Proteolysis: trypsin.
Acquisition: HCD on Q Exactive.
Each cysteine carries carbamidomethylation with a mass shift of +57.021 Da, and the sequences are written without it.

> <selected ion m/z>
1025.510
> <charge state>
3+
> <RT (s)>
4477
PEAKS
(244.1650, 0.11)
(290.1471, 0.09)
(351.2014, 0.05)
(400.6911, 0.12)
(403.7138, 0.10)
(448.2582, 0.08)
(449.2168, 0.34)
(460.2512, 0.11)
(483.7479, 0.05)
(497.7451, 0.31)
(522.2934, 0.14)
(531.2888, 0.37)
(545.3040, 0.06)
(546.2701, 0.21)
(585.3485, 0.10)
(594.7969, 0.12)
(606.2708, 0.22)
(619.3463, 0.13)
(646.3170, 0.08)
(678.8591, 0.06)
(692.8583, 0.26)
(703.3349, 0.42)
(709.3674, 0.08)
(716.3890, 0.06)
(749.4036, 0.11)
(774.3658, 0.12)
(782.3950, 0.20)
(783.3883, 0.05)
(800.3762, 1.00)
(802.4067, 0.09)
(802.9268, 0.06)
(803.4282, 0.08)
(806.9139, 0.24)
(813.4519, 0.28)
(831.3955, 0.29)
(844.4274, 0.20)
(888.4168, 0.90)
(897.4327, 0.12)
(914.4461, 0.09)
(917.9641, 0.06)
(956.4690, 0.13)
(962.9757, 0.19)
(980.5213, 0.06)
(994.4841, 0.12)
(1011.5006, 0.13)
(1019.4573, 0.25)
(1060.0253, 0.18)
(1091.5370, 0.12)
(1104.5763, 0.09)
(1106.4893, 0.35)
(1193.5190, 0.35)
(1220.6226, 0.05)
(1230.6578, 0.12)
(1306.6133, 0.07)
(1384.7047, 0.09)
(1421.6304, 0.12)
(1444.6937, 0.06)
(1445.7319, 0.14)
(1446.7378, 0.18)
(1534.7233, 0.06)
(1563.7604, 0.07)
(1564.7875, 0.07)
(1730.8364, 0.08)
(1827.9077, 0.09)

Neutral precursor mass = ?
By the relation M = (m/z − 1.00728) × 3, M is 3073.508 Da.

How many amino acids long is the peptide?
Length: 32 residues.

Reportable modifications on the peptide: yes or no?
No modifications to list.

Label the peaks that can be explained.
y2 290.1471, y4 460.2512, y5 531.2888, y6 646.3170, y7 703.3349, y8 774.3658, y9 831.3955, y10 888.4168, y11 1019.4573, y12 1106.4893, y13 1193.5190, y14 1306.6133, y15 1421.6304, y16 1534.7233, y18 1730.8364, y19 1827.9077, y19²⁺ 914.4461, y20²⁺ 962.9757, y21²⁺ 1011.5006, y22²⁺ 1060.0253, b4 351.2014, b5 448.2582, b6 545.3040, b10 956.4690, internal PPVLD 522.2934, internal PPPPGC 606.2708, internal PPPVLD 619.3463

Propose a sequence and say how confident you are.
GVPPPPPPGCPPPPPVLDLSSMGGAGDAGLDR [99%]

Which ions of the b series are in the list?
b4, b5, b6 and b10.

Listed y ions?
y2, y4, y5, y6, y7, y8, y9, y10, y11, y12, y13, y14, y15, y16, y18, y19, y20, y21 and y22.

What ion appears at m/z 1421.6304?
That's y15 at m/z 1421.6304, in other words the last 15 residues (DLSSMGGAGDAGLDR), charge 1+.

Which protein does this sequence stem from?
C-CAP/cofactor C-like domain-containing protein (PSYICH_LOCUS6507, A0A9P0CT59), residues 175 to 206.